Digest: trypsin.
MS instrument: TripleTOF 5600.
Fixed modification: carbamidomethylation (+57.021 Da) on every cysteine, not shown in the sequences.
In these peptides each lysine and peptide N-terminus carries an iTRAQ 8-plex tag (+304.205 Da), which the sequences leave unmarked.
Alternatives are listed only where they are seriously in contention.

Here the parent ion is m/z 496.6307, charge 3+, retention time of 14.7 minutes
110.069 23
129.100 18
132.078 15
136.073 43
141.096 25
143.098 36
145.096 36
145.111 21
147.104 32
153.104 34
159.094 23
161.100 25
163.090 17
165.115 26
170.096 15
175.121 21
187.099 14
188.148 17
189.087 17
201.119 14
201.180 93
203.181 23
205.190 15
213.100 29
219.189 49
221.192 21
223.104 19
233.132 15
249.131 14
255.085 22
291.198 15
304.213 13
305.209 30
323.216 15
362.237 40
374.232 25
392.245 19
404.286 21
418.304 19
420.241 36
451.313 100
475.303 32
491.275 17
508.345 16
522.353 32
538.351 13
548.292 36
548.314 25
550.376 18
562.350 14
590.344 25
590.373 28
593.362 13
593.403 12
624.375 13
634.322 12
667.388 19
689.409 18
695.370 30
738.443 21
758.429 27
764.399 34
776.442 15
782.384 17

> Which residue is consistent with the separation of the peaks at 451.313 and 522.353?
A gap of 71.040 fits alanine (A), residue mass 71.037.

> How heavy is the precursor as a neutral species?
First m/z − 1.00728, then × 3: 1486.870 Da.

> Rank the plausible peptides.
GEGFSLAAK (confident)

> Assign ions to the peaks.
305.209: intact tag
362.237: b1
451.313: y1
491.275: b2
522.353: y2
548.292: b3
593.403: y3
695.370: b4
764.399: b5-H2O
782.384: b5